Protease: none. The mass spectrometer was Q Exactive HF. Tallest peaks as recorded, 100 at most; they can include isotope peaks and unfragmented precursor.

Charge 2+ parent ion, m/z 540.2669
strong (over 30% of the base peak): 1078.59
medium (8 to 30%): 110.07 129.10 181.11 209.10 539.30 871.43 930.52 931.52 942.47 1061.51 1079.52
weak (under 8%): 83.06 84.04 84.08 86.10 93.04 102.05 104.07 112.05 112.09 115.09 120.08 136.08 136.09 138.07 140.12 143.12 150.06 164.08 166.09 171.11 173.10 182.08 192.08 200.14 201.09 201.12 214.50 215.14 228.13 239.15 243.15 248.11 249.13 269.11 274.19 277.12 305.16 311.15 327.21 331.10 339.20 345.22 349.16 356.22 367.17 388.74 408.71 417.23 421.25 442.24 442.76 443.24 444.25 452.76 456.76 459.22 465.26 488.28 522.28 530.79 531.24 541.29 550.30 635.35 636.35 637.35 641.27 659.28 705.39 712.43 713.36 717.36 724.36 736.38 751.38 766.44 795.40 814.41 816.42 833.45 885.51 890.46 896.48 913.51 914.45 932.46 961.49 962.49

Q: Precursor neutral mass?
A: That works out to 1078.519 Da: (m/z − 1.00728) × 2.

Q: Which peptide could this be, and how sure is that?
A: HAGTYEVRF
ID confidence: 99%

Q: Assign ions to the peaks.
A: imm(E-H2O) (84.04), imm(E) (102.05), imm(H) (110.07), imm(R-NH3) (112.09), imm(F) (120.08), imm(Y) (136.08), y1 (166.09), a2 (181.11), b2 (209.10), b3-H2O (248.11), y2-NH3 (305.16), b4-H2O (349.16), b4 (367.17), y3 (421.25), y4 (550.30), b6-H2O (641.27), b6 (659.28), y5 (713.36), y6 (814.41), y7 (871.43), b8 (914.45), y8 (942.47), precursor (1079.52)

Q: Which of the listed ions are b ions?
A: b2, b4, b6 and b8.

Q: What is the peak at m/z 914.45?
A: Identity of m/z 914.45: b8 - the first 8 residues (HAGTYEVR), charge 1+.

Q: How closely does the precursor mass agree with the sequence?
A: We calculate m/z 540.2671, so the error is -0.3 ppm.

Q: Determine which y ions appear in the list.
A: y1, y3, y4, y5, y6, y7 and y8.